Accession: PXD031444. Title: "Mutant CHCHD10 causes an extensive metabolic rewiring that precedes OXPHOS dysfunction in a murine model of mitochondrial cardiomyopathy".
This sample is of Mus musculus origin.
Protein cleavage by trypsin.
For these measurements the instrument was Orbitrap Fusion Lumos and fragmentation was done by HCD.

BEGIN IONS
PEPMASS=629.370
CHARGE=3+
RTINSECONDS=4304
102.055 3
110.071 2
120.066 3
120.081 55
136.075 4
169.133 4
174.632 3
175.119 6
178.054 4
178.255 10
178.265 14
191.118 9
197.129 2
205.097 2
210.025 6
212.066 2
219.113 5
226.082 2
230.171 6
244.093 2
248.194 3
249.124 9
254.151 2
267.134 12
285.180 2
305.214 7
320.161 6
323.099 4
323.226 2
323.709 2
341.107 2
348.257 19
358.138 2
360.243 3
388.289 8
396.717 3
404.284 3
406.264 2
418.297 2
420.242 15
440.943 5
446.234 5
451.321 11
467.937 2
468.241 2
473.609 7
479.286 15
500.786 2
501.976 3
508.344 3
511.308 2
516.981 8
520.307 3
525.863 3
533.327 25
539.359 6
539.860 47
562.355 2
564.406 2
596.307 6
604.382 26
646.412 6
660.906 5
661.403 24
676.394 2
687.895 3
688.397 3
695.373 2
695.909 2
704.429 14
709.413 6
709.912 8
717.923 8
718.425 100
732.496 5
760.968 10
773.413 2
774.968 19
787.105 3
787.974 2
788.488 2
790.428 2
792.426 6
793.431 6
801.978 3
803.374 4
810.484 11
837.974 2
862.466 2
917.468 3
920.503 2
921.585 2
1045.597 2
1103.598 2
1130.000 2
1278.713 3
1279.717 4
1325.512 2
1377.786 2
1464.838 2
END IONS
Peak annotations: 102.055 = y1-H2O, 120.066 = y1, 120.081 = immonium F, 191.118 = int(AF-CO), 219.113 = int(AF), 226.082 = int(EN-H2O), 244.093 = int(EN), 249.124 = y2-H2O, 267.134 = y2, 305.214 = tag ion, 320.161 = y3-H2O, 358.138 = int(ENN), 420.242 = b1, 533.327 = b2, 539.860 = b4++, 562.355 = int(K[+304.2071]E), 604.382 = b5++, 646.412 = b3, 661.403 = b6++, 676.394 = int(K[+304.2071]EN), 709.413 = b7-H2O++, 709.912 = b7-NH3++, 718.425 = b7++, 774.968 = b8++, 801.978 = b9-NH3++, 810.484 = b9++
Leading candidate: [+304.2071]-DILK[+304.2071]ENNIAFT [0.99]
PTMs: a TMTpro tag on the N-terminus and a TMTpro tag on K4
Explained intensity: 56%
Cleavages seen: 10 of 10
Precursor neutral mass: 1885.088 Da
Residues the ladder does not order: none